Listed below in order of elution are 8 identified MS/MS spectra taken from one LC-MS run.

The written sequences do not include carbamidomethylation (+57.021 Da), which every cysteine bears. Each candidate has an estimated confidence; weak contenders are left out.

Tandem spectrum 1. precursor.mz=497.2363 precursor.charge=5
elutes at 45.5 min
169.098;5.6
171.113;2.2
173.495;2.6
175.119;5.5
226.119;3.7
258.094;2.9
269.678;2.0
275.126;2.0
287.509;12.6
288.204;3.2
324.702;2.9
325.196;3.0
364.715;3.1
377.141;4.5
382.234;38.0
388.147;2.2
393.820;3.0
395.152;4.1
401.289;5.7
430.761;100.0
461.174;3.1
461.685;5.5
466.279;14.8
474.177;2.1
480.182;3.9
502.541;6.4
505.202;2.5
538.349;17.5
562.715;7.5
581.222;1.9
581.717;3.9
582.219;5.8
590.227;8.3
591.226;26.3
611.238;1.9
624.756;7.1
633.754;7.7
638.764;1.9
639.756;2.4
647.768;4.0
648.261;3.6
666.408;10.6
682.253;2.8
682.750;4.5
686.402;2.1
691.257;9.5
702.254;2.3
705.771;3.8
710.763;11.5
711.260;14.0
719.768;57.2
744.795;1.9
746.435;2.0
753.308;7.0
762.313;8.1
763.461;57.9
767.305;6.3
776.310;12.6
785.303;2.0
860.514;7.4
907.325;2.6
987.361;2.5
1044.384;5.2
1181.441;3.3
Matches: {"CPHHERCSDSDGLAPPQHLIR": "99%"}
Theoretical neutral mass: 2481.1390 Da
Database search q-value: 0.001
From protein: Cellular tumor antigen p53 (TP53, P04637)
Order not fixed by the main ion series: C1-P2, H4-D9, S10-D11
Fragment matches:
169.098;5.6 "int(AP)"
171.113;2.2 "int(GL)"
173.495;2.6 "?"
175.119;5.5 "y1"
226.119;3.7 "int(PQ)"
258.094;2.9 "b2"
269.678;2.0 "y4(2+)"
275.126;2.0 "int(HH)"
287.509;12.6 "y7(3+)"
288.204;3.2 "y2"
324.702;2.9 "?"
325.196;3.0 "y5-NH3(2+)"
364.715;3.1 "?"
377.141;4.5 "b3-H2O"
382.234;38.0 "y6(2+)"
388.147;2.2 "?"
393.820;3.0 "b9(3+)"
395.152;4.1 "b3"
401.289;5.7 "y3"
430.761;100.0 "y7(2+)"
461.174;3.1 "b11(3+)"
461.685;5.5 "?"
466.279;14.8 "y8(2+)"
474.177;2.1 "?"
480.182;3.9 "b12(3+)"
502.541;6.4 "?"
505.202;2.5 "?"
538.349;17.5 "y4"
562.715;7.5 "?"
581.222;1.9 "b9-H2O(2+)"
581.717;3.9 "b9-NH3(2+)"
582.219;5.8 "?"
590.227;8.3 "b9(2+)"
591.226;26.3 "?"
611.238;1.9 "?"
624.756;7.1 "?"
633.754;7.7 "?"
638.764;1.9 "?"
639.756;2.4 "?"
647.768;4.0 "?"
648.261;3.6 "?"
666.408;10.6 "y5"
682.253;2.8 "b11-H2O(2+)"
682.750;4.5 "b11-NH3(2+)"
686.402;2.1 "int(PPQHLI)"
691.257;9.5 "b11(2+)"
702.254;2.3 "?"
705.771;3.8 "?"
710.763;11.5 "b12-H2O(2+)"
711.260;14.0 "b12-NH3(2+)"
719.768;57.2 "b12(2+)"
744.795;1.9 "?"
746.435;2.0 "y6-NH3"
753.308;7.0 "?"
762.313;8.1 "?"
763.461;57.9 "y6"
767.305;6.3 "b13-H2O(2+)"
776.310;12.6 "b13(2+)"
785.303;2.0 "?"
860.514;7.4 "y7"
907.325;2.6 "?"
987.361;2.5 "?"
1044.384;5.2 "?"
1181.441;3.3 "?"

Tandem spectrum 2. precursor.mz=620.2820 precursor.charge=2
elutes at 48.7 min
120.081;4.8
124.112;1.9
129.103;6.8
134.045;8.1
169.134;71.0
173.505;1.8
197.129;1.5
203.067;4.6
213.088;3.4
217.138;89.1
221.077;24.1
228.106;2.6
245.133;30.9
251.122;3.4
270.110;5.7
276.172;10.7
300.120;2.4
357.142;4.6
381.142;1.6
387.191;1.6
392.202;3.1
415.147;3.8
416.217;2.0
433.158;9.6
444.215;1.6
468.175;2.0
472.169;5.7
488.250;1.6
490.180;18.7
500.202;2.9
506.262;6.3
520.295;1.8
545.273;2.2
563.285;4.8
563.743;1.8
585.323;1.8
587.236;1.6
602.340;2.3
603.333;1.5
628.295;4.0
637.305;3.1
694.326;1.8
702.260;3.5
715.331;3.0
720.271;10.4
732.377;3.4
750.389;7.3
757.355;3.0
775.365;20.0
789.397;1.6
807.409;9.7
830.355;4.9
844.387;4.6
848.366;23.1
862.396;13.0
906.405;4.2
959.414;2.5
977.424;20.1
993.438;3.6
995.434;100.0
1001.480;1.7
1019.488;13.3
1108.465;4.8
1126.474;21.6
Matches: {"LMFKTEGPDSD": "99%"}
Theoretical neutral mass: 1238.5489 Da
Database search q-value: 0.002
From protein: Cellular tumor antigen p53 (TP53, P04637)
Order not fixed by the main ion series: T5-E6, P8-D9
Fragment matches:
120.081;4.8 "Imm-F"
124.112;1.9 "?"
129.103;6.8 "?"
134.045;8.1 "y1"
169.134;71.0 "?"
173.505;1.8 "?"
197.129;1.5 "?"
203.067;4.6 "y2-H2O"
213.088;3.4 "int(PD)"
217.138;89.1 "a2"
221.077;24.1 "y2"
228.106;2.6 "?"
245.133;30.9 "b2"
251.122;3.4 "?"
270.110;5.7 "int(GPD)"
276.172;10.7 "int(FK)"
300.120;2.4 "int(PDS)"
357.142;4.6 "int(GPDS)"
381.142;1.6 "?"
387.191;1.6 "?"
392.202;3.1 "b3"
415.147;3.8 "y4-H2O"
416.217;2.0 "int(KTEG)"
433.158;9.6 "y4"
444.215;1.6 "?"
468.175;2.0 "?"
472.169;5.7 "y5-H2O"
488.250;1.6 "?"
490.180;18.7 "y5"
500.202;2.9 "?"
506.262;6.3 "int(FKTE)"
520.295;1.8 "b4"
545.273;2.2 "?"
563.285;4.8 "?"
563.743;1.8 "y10(2+)"
585.323;1.8 "?"
587.236;1.6 "?"
602.340;2.3 "?"
603.333;1.5 "b5-H2O"
628.295;4.0 "?"
637.305;3.1 "?"
694.326;1.8 "?"
702.260;3.5 "y7-H2O"
715.331;3.0 "?"
720.271;10.4 "y7"
732.377;3.4 "b6-H2O"
750.389;7.3 "b6"
757.355;3.0 "?"
775.365;20.0 "?"
789.397;1.6 "b7-H2O"
807.409;9.7 "b7"
830.355;4.9 "y8-H2O"
844.387;4.6 "?"
848.366;23.1 "y8"
862.396;13.0 "?"
906.405;4.2 "?"
959.414;2.5 "?"
977.424;20.1 "y9-H2O"
993.438;3.6 "?"
995.434;100.0 "y9"
1001.480;1.7 "b9-H2O"
1019.488;13.3 "b9"
1108.465;4.8 "y10-H2O"
1126.474;21.6 "y10"

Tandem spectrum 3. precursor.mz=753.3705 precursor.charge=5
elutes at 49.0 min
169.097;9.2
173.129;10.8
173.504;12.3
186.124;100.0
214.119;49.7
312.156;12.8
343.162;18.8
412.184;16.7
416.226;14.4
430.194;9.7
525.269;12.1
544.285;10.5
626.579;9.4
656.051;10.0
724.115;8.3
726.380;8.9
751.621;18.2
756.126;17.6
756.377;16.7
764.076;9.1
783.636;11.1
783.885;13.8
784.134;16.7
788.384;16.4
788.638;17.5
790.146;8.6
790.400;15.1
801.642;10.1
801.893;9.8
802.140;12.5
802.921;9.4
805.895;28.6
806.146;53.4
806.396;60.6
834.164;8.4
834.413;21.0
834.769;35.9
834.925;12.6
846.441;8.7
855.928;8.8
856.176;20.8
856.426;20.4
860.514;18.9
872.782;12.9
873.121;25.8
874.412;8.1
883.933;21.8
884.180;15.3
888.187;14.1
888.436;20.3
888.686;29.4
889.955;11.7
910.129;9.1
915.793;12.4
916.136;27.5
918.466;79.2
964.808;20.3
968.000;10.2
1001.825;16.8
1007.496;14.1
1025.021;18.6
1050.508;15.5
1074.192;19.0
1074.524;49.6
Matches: {"NVESIAEQM[Oxidation]ENPDLKNVGSSTGEKNERTSVAGTVR": "98%"}
Theoretical neutral mass: 3761.8126 Da
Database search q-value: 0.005
From protein: NAD-dependent protein deacetylase sirtuin-1 (SIRT1, Q96EB6)
Order not fixed by the main ion series: N1-V2, P12-D13, T21-R35
Fragment matches:
169.097;9.2 "?"
173.129;10.8 "?"
173.504;12.3 "?"
186.124;100.0 "a2"
214.119;49.7 "b2"
312.156;12.8 "?"
343.162;18.8 "b3"
412.184;16.7 "b4-H2O"
416.226;14.4 "?"
430.194;9.7 "b4"
525.269;12.1 "b5-H2O"
544.285;10.5 "?"
626.579;9.4 "?"
656.051;10.0 "?"
724.115;8.3 "?"
726.380;8.9 "y21(3+)"
751.621;18.2 "?"
756.126;17.6 "?"
756.377;16.7 "?"
764.076;9.1 "y22(3+)"
783.636;11.1 "?"
783.885;13.8 "?"
784.134;16.7 "?"
788.384;16.4 "?"
788.638;17.5 "?"
790.146;8.6 "?"
790.400;15.1 "?"
801.642;10.1 "?"
801.893;9.8 "?"
802.140;12.5 "?"
802.921;9.4 "y15(2+)"
805.895;28.6 "?"
806.146;53.4 "?"
806.396;60.6 "?"
834.164;8.4 "?"
834.413;21.0 "?"
834.769;35.9 "y24(3+)"
834.925;12.6 "?"
846.441;8.7 "y16(2+)"
855.928;8.8 "?"
856.176;20.8 "?"
856.426;20.4 "?"
860.514;18.9 "?"
872.782;12.9 "y25(3+)"
873.121;25.8 "y25(3+)+i"
874.412;8.1 "?"
883.933;21.8 "?"
884.180;15.3 "?"
888.187;14.1 "?"
888.436;20.3 "?"
888.686;29.4 "?"
889.955;11.7 "y17(2+)"
910.129;9.1 "?"
915.793;12.4 "y26(3+)"
916.136;27.5 "y26(3+)+i"
918.466;79.2 "y18(2+)"
964.808;20.3 "y27(3+)"
968.000;10.2 "y19(2+)"
1001.825;16.8 "?"
1007.496;14.1 "y28(3+)"
1025.021;18.6 "y20(2+)"
1050.508;15.5 "y29(3+)"
1074.192;19.0 "y30(3+)"
1074.524;49.6 "y30(3+)+i"

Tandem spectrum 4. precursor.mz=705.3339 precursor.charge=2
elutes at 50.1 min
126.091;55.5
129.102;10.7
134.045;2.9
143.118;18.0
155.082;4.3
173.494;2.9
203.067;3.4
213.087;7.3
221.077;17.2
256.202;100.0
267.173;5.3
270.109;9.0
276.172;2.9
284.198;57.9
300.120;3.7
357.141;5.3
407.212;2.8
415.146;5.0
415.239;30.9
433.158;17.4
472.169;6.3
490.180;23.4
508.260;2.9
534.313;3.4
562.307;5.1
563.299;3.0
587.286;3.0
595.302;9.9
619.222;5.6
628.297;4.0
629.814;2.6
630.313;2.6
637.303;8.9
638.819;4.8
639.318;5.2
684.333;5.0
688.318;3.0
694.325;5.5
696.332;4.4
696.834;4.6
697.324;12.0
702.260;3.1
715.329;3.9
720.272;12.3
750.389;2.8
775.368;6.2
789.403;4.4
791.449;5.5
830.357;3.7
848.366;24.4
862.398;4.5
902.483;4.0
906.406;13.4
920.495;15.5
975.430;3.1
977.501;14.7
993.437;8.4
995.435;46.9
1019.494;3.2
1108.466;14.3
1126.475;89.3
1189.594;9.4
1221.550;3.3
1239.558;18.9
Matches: {"K[Acetyl]LMFKTEGPDSD": "98%"}
Theoretical neutral mass: 1408.6544 Da
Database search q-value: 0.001
From protein: Cellular tumor antigen p53 (TP53, P04637)
Order not fixed by the main ion series: P9-D10
Fragment matches:
126.091;55.5 "Imm-K(ac)-NH3"
129.102;10.7 "?"
134.045;2.9 "y1"
143.118;18.0 "a1"
155.082;4.3 "int(GP)"
173.494;2.9 "?"
203.067;3.4 "y2-H2O"
213.087;7.3 "int(PD)"
221.077;17.2 "y2"
256.202;100.0 "a2"
267.173;5.3 "b2-NH3"
270.109;9.0 "int(GPD)"
276.172;2.9 "int(FK)"
284.198;57.9 "b2"
300.120;3.7 "int(PDS)"
357.141;5.3 "int(GPDS)"
407.212;2.8 "int(MFK)"
415.146;5.0 "y4-H2O"
415.239;30.9 "b3"
433.158;17.4 "y4"
472.169;6.3 "y5-H2O"
490.180;23.4 "y5"
508.260;2.9 "int(MFKT)"
534.313;3.4 "a4"
562.307;5.1 "b4"
563.299;3.0 "?"
587.286;3.0 "?"
595.302;9.9 "b10(2+)"
619.222;5.6 "y6"
628.297;4.0 "?"
629.814;2.6 "b11-H2O(2+)"
630.313;2.6 "b11-H2O(2+)+i"
637.303;8.9 "?"
638.819;4.8 "b11(2+)"
639.318;5.2 "b11(2+)+i"
684.333;5.0 "?"
688.318;3.0 "?"
694.325;5.5 "?"
696.332;4.4 "prec-H2O(2+)"
696.834;4.6 "prec-H2O(2+)+i"
697.324;12.0 "?"
702.260;3.1 "y7-H2O"
715.329;3.9 "?"
720.272;12.3 "y7"
750.389;2.8 "?"
775.368;6.2 "?"
789.403;4.4 "?"
791.449;5.5 "b6"
830.357;3.7 "y8-H2O"
848.366;24.4 "y8"
862.398;4.5 "?"
902.483;4.0 "b7-H2O"
906.406;13.4 "?"
920.495;15.5 "b7"
975.430;3.1 "?"
977.501;14.7 "?"
993.437;8.4 "?"
995.435;46.9 "y9"
1019.494;3.2 "?"
1108.466;14.3 "y10-H2O"
1126.475;89.3 "y10"
1189.594;9.4 "b10"
1221.550;3.3 "y11-H2O"
1239.558;18.9 "y11"

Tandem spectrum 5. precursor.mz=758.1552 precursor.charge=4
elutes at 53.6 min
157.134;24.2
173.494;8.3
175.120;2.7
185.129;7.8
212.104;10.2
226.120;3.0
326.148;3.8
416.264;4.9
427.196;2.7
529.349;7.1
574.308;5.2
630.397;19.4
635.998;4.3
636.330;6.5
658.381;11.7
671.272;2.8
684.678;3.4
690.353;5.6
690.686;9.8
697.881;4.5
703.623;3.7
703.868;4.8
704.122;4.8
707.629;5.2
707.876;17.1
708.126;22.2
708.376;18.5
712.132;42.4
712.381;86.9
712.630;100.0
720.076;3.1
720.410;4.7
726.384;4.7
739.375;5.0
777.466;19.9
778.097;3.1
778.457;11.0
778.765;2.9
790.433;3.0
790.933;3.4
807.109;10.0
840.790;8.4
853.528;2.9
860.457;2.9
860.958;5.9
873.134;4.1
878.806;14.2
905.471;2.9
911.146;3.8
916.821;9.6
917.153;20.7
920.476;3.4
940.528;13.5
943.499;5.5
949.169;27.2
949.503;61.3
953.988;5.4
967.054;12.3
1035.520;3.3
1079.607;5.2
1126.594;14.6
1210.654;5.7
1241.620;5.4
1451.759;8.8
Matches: {"ALPNNTSSSPQPKKKPLDGEYFTLQIR": "99%"}
Theoretical neutral mass: 3028.5982 Da
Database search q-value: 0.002
From protein: Cellular tumor antigen p53 (TP53, P04637)
Order not fixed by the main ion series: A1-L2, P10-Q11, P12-K14, P16-L17, G19-E20, Q25-I26
Fragment matches:
157.134;24.2 "a2"
173.494;8.3 "?"
175.120;2.7 "y1"
185.129;7.8 "b2"
212.104;10.2 "?"
226.120;3.0 "?"
326.148;3.8 "int(PNN)"
416.264;4.9 "y3"
427.196;2.7 "int(PNNT)"
529.349;7.1 "y4"
574.308;5.2 "?"
630.397;19.4 "y5"
635.998;4.3 "?"
636.330;6.5 "?"
658.381;11.7 "?"
671.272;2.8 "?"
684.678;3.4 "?"
690.353;5.6 "?"
690.686;9.8 "?"
697.881;4.5 "?"
703.623;3.7 "?"
703.868;4.8 "?"
704.122;4.8 "?"
707.629;5.2 "?"
707.876;17.1 "?"
708.126;22.2 "?"
708.376;18.5 "?"
712.132;42.4 "y25(4+)"
712.381;86.9 "y25(4+)+i"
712.630;100.0 "y25(4+)+2i"
720.076;3.1 "y18(3+)"
720.410;4.7 "y18(3+)+i"
726.384;4.7 "y12(2+)"
739.375;5.0 "?"
777.466;19.9 "y6"
778.097;3.1 "y20(3+)"
778.457;11.0 "?"
778.765;2.9 "?"
790.433;3.0 "y13(2+)"
790.933;3.4 "y13(2+)+i"
807.109;10.0 "y21(3+)"
840.790;8.4 "y22(3+)"
853.528;2.9 "?"
860.457;2.9 "?"
860.958;5.9 "?"
873.134;4.1 "?"
878.806;14.2 "y23(3+)"
905.471;2.9 "?"
911.146;3.8 "?"
916.821;9.6 "y24(3+)"
917.153;20.7 "y24(3+)+i"
920.476;3.4 "?"
940.528;13.5 "y7"
943.499;5.5 "?"
949.169;27.2 "y25(3+)"
949.503;61.3 "y25(3+)+i"
953.988;5.4 "?"
967.054;12.3 "y16(2+)"
1035.520;3.3 "?"
1079.607;5.2 "y18(2+)"
1126.594;14.6 "y9"
1210.654;5.7 "?"
1241.620;5.4 "y10"
1451.759;8.8 "y12"

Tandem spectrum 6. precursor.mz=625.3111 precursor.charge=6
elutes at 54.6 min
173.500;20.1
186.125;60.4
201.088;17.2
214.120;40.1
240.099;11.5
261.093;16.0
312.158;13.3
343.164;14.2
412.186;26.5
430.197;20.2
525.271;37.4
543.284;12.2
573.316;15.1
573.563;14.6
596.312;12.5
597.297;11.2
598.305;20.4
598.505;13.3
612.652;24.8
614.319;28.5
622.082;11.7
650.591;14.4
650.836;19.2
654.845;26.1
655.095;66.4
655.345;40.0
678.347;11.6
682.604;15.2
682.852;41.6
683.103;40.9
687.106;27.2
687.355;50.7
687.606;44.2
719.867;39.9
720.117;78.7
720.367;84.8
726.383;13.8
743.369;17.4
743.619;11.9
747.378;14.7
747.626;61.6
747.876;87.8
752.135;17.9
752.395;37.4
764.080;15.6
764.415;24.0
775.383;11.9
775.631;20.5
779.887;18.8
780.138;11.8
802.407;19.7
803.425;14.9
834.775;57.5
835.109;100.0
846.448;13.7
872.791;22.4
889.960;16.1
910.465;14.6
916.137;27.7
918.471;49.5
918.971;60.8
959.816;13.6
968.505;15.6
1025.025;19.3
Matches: {"NVESIAEQMENPDLKNVGSSTGEKNERTSVAGTVR": "90%"}
Theoretical neutral mass: 3745.8177 Da
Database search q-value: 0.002
From protein: NAD-dependent protein deacetylase sirtuin-1 (SIRT1, Q96EB6)
Order not fixed by the main ion series: N1-V2, Q8-E10, P12-D13, N16-V17, S20-T21, G22-R35
Fragment matches:
173.500;20.1 "?"
186.125;60.4 "a2"
201.088;17.2 "?"
214.120;40.1 "b2"
240.099;11.5 "?"
261.093;16.0 "?"
312.158;13.3 "?"
343.164;14.2 "b3"
412.186;26.5 "b4-H2O"
430.197;20.2 "b4"
525.271;37.4 "b5-H2O"
543.284;12.2 "b5"
573.316;15.1 "?"
573.563;14.6 "?"
596.312;12.5 "b6-H2O"
597.297;11.2 "b6-NH3"
598.305;20.4 "?"
598.505;13.3 "?"
612.652;24.8 "y18(3+)"
614.319;28.5 "b6"
622.082;11.7 "?"
650.591;14.4 "?"
650.836;19.2 "?"
654.845;26.1 "?"
655.095;66.4 "?"
655.345;40.0 "?"
678.347;11.6 "?"
682.604;15.2 "?"
682.852;41.6 "?"
683.103;40.9 "?"
687.106;27.2 "?"
687.355;50.7 "?"
687.606;44.2 "?"
719.867;39.9 "?"
720.117;78.7 "?"
720.367;84.8 "?"
726.383;13.8 "y21(3+)"
743.369;17.4 "b7"
743.619;11.9 "?"
747.378;14.7 "?"
747.626;61.6 "?"
747.876;87.8 "?"
752.135;17.9 "?"
752.395;37.4 "y14(2+)"
764.080;15.6 "y22(3+)"
764.415;24.0 "y22(3+)+i"
775.383;11.9 "?"
775.631;20.5 "?"
779.887;18.8 "?"
780.138;11.8 "?"
802.407;19.7 "?"
803.425;14.9 "?"
834.775;57.5 "y24(3+)"
835.109;100.0 "y24(3+)+i"
846.448;13.7 "y16(2+)"
872.791;22.4 "y25(3+)"
889.960;16.1 "y17(2+)"
910.465;14.6 "?"
916.137;27.7 "?"
918.471;49.5 "y18(2+)"
918.971;60.8 "y18(2+)+i"
959.816;13.6 "?"
968.505;15.6 "?"
1025.025;19.3 "y20(2+)"

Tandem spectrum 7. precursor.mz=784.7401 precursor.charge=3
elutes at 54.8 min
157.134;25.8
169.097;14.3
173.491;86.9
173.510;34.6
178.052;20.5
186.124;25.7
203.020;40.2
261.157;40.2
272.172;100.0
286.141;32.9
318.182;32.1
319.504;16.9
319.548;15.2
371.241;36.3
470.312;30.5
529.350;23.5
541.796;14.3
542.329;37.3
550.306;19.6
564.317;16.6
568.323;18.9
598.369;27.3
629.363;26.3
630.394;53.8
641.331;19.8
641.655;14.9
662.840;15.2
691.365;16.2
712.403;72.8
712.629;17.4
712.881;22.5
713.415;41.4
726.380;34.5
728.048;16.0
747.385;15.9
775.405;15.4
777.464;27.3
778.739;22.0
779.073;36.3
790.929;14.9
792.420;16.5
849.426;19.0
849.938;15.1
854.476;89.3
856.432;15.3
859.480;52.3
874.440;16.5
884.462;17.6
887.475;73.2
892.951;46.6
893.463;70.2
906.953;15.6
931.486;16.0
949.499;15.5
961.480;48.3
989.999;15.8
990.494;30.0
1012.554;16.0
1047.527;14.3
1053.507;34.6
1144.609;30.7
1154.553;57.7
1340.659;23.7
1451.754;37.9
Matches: {"LGFLHSGTAKSVTCTYSPALNK": "99%"}
Theoretical neutral mass: 2351.1944 Da
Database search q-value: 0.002
From protein: Cellular tumor antigen p53 (TP53, P04637)
Order not fixed by the main ion series: L1-F3, G7-A9, P18-A19, N21-K22
Fragment matches:
157.134;25.8 "?"
169.097;14.3 "?"
173.491;86.9 "?"
173.510;34.6 "?"
178.052;20.5 "?"
186.124;25.7 "?"
203.020;40.2 "?"
261.157;40.2 "y2"
272.172;100.0 "?"
286.141;32.9 "?"
318.182;32.1 "b3"
319.504;16.9 "?"
319.548;15.2 "?"
371.241;36.3 "?"
470.312;30.5 "?"
529.350;23.5 "?"
541.796;14.3 "?"
542.329;37.3 "y5"
550.306;19.6 "b11(2+)"
564.317;16.6 "?"
568.323;18.9 "b5"
598.369;27.3 "?"
629.363;26.3 "y6"
630.394;53.8 "?"
641.331;19.8 "?"
641.655;14.9 "?"
662.840;15.2 "?"
691.365;16.2 "?"
712.403;72.8 "?"
712.629;17.4 "?"
712.881;22.5 "?"
713.415;41.4 "?"
726.380;34.5 "?"
728.048;16.0 "?"
747.385;15.9 "?"
775.405;15.4 "y7-NH3"
777.464;27.3 "?"
778.739;22.0 "prec-H2O(3+)"
779.073;36.3 "prec-NH3(3+)"
790.929;14.9 "?"
792.420;16.5 "y7"
849.426;19.0 "y16(2+)"
849.938;15.1 "?"
854.476;89.3 "?"
856.432;15.3 "?"
859.480;52.3 "?"
874.440;16.5 "?"
884.462;17.6 "b9"
887.475;73.2 "?"
892.951;46.6 "y17(2+)"
893.463;70.2 "y8"
906.953;15.6 "?"
931.486;16.0 "?"
949.499;15.5 "?"
961.480;48.3 "y18(2+)"
989.999;15.8 "b19(2+)"
990.494;30.0 "b19(2+)+i"
1012.554;16.0 "b10"
1047.527;14.3 "?"
1053.507;34.6 "y9"
1144.609;30.7 "?"
1154.553;57.7 "y10"
1340.659;23.7 "y12"
1451.754;37.9 "?"

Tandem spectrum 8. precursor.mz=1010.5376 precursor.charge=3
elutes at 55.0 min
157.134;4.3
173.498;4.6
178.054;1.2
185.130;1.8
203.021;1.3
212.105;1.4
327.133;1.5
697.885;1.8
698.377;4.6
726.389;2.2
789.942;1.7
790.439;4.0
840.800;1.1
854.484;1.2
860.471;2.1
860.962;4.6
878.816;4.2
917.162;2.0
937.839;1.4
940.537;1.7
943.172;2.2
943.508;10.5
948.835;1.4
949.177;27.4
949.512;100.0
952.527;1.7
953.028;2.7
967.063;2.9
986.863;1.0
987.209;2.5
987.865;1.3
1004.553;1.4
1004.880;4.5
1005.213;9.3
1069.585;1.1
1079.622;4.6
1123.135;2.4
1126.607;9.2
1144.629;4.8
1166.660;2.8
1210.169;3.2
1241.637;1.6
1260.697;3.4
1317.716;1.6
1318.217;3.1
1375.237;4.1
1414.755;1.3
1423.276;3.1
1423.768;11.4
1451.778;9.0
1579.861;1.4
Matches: {"ALPNNTSSSPQPKKKPLDGEYFTLQIR": "99%"}
Theoretical neutral mass: 3028.5982 Da
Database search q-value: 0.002
From protein: Cellular tumor antigen p53 (TP53, P04637)
Order not fixed by the main ion series: A1-L2, P3-N4, P10-Q11, P12-K13, P16-L17, Y21-R27
Fragment matches:
157.134;4.3 "a2"
173.498;4.6 "?"
178.054;1.2 "?"
185.130;1.8 "b2"
203.021;1.3 "?"
212.105;1.4 "?"
327.133;1.5 "?"
697.885;1.8 "?"
698.377;4.6 "?"
726.389;2.2 "y12(2+)"
789.942;1.7 "b15(2+)"
790.439;4.0 "y13(2+)"
840.800;1.1 "?"
854.484;1.2 "y14(2+)"
860.471;2.1 "?"
860.962;4.6 "?"
878.816;4.2 "?"
917.162;2.0 "?"
937.839;1.4 "?"
940.537;1.7 "y7"
943.172;2.2 "?"
943.508;10.5 "?"
948.835;1.4 "?"
949.177;27.4 "y25(3+)"
949.512;100.0 "?"
952.527;1.7 "b18(2+)"
953.028;2.7 "b18(2+)+i"
967.063;2.9 "y16(2+)"
986.863;1.0 "?"
987.209;2.5 "?"
987.865;1.3 "?"
1004.553;1.4 "prec-H2O(3+)"
1004.880;4.5 "prec-NH3(3+)"
1005.213;9.3 "prec-NH3(3+)+i"
1069.585;1.1 "y8"
1079.622;4.6 "y18(2+)"
1123.135;2.4 "y19(2+)"
1126.607;9.2 "y9"
1144.629;4.8 "?"
1166.660;2.8 "y20(2+)"
1210.169;3.2 "y21(2+)"
1241.637;1.6 "y10"
1260.697;3.4 "y22(2+)"
1317.716;1.6 "y23(2+)"
1318.217;3.1 "y23(2+)+i"
1375.237;4.1 "?"
1414.755;1.3 "y25-NH3(2+)"
1423.276;3.1 "y25(2+)"
1423.768;11.4 "?"
1451.778;9.0 "y12"
1579.861;1.4 "y13"

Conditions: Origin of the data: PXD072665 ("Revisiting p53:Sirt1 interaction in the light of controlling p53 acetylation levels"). Sample species: Homo sapiens. Experimental condition: material: recombinant acetylated p53 with Sirt1; genotype: p53 wild type (tetrameric), acetylated by p300; treatment: Sirt1 deacetylation with NAD+; time: 0 min after Sirt1 addition; extract: ArgC digest. These are HCD spectra.